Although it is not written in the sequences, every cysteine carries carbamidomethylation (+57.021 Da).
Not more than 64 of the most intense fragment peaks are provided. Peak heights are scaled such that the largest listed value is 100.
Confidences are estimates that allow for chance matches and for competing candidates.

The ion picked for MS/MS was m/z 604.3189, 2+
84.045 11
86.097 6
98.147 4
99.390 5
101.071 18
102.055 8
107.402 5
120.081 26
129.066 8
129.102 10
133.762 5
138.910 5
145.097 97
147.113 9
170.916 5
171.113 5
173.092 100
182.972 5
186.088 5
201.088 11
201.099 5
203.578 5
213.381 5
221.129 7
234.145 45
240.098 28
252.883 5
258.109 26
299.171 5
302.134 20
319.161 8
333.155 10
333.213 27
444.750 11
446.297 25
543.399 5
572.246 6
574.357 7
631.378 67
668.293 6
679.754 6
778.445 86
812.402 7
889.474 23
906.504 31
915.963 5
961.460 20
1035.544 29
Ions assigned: 173.092 is b2; 145.097 is a2; 778.445 is y7; 631.378 is y6; 234.145 is y2; 906.504 is y8; 1035.544 is y9; 240.098 is internal-EQ-18; 333.213 is y3; 120.081 is Imm-F; 258.109 is internal-EQ; 446.297 is y4; 889.474 is y8-17; 302.134 is b3; 101.071 is Imm-Q; 84.045 is Imm-E-18; 201.088 is internal-AE; 444.750 is y8-18^2; 333.155 is internal-QFG; 129.102 is y1-18; 147.113 is y1; 102.055 is Imm-E; 574.357 is y5; 86.097 is Imm-L/I; 299.171 is internal-GQL; 186.088 is internal-GQ
Ranked matches:
1. TAEQFGQLVSK (confidence 99%)
Elemental formula: C53H86N14O18; Explained intensity: 85%; Bond coverage: 9 of 10; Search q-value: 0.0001; Protein match: Carboxysome assembly protein CcmO (ccmO, Q55121); Location: 91-101; Observed mass: 1206.623 Da; Order not fixed by the main ion series: T1-A2

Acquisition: Species of origin: Synechocystis sp. PCC 6803 substr. GT-I. Recorded for this sample: strain: PCC 6803 substrain GT-I; material: cells; medium: BG-11; setting: turbidostat photobioreactor, artificial day-night light regime, 7% CO2. The protease here was trypsin. The instrument in this experiment was Q Exactive HF; ions were fragmented by HCD.